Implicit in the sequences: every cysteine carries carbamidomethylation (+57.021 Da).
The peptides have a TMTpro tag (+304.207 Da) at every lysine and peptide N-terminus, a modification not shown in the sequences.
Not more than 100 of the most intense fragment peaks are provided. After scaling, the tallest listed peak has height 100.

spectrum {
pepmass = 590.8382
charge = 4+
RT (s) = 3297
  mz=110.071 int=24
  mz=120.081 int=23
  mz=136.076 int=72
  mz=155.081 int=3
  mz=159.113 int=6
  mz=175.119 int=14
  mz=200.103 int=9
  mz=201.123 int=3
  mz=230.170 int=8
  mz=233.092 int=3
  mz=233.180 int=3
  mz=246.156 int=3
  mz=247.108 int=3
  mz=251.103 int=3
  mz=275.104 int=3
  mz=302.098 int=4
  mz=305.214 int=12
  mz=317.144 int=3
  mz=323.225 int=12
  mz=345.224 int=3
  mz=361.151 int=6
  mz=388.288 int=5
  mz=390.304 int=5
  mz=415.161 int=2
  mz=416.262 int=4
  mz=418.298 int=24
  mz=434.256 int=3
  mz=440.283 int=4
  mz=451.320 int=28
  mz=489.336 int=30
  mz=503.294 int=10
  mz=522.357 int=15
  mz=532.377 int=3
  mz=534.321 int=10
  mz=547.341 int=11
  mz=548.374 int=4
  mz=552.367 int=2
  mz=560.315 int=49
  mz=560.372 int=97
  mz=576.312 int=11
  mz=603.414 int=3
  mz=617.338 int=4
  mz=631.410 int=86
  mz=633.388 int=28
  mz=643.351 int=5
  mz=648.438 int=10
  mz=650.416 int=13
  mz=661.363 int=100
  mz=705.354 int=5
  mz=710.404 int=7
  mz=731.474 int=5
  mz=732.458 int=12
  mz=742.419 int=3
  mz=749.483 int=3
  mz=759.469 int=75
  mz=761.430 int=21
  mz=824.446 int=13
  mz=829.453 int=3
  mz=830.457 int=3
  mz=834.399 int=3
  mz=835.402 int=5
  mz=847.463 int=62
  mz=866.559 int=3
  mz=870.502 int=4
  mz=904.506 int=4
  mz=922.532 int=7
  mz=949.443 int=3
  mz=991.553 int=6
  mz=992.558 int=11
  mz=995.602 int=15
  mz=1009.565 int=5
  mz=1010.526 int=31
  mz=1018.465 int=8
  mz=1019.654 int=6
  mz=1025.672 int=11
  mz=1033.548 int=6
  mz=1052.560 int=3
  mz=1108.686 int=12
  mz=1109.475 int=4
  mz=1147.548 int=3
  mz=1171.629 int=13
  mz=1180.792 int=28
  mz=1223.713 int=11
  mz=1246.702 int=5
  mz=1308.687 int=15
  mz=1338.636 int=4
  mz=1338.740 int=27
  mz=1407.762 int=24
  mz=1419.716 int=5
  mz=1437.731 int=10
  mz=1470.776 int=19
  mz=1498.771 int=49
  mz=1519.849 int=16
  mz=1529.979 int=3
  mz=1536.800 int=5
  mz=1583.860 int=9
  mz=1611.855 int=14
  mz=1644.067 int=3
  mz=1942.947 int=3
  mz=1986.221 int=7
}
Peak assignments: {"intact tag": 305.214, "b1": 434.256, "y1": 451.320, "y6-NH3^2": 503.294, "y2": 522.357, "y7-H2O^2": 560.315, "y3-NH3": 633.388, "y3": 650.416, "b6-NH3^2": 661.363, "y4-H2O": 731.474, "y4-NH3": 732.458, "y4": 749.483, "b2": 866.559, "b3": 995.602, "b4": 1108.686, "b5": 1223.713, "b6": 1338.740, "a7": 1470.776, "b7": 1498.771, "a8": 1583.860, "b8": 1611.855}
Shortlist:
1. EKEIDDCLVQAK | 99%
Theoretical neutral mass: 2359.3239 Da; Error: -0.1 ppm; Matched intensity: 31%; Taxon: Rattus norvegicus

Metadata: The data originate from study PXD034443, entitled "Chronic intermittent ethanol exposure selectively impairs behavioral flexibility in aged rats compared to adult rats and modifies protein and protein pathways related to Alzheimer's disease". Sample source (organism): Rattus norvegicus. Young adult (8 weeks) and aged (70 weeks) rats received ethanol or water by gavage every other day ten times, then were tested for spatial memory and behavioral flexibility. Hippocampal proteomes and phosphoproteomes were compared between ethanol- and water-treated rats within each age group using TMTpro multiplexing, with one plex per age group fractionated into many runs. Experimental condition: material: hippocampus; time: young adult (8 weeks old at start); tmt mix: ethanol gavage and water gavage rats; fraction: 22. The protein sample was treated with trypsin for digestion. Instrument | Q Exactive HF.